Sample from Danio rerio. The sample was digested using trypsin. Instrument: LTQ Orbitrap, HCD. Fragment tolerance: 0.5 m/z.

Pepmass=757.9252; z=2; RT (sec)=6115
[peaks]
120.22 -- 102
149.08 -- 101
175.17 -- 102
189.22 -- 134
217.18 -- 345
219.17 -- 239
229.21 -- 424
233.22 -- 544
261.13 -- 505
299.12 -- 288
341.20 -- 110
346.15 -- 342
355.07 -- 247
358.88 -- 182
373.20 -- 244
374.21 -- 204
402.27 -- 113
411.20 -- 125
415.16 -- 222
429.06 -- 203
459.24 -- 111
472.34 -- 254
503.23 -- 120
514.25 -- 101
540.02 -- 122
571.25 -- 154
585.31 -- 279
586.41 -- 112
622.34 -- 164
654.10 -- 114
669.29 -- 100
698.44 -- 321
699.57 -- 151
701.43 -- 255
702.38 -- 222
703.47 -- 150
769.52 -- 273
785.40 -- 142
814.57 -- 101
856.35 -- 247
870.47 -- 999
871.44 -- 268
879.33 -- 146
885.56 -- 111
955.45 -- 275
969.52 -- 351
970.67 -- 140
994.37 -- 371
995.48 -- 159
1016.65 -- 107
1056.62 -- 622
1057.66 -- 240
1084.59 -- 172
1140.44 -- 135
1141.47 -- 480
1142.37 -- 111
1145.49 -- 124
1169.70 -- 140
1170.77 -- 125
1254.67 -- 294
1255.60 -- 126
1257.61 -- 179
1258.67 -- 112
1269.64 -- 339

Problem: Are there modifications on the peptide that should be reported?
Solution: No, none.

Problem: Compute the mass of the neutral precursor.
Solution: 1513.836 Da; that is (m/z − 1.00728) times 2.

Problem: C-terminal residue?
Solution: Arginine (R)

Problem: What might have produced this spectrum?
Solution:
1) SEELSVTALIVTPR: 0.99

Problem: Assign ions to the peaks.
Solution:
175.17  y1
189.22  a2
217.18  b2
346.15  b3
373.20  y3
459.24  b4
472.34  y4
585.31  y5
586.41  y5 M+1
698.44  y6
699.57  y6 M+1
769.52  y7
870.47  y8
871.44  y8 M+1
969.52  y9
970.67  y9 M+1
1056.62  y10
1057.66  y10 M+1
1169.70  y11
1170.77  y11 M+1

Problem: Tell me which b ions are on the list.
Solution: b2, b3 and b4.

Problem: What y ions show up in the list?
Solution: y1, y3, y4, y5, y6, y7, y8, y9, y10 and y11.

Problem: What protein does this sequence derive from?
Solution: 2',3'-cyclic-nucleotide 3'-phosphodiesterase (cnp, A0AC58J1L0), residues 278 to 291.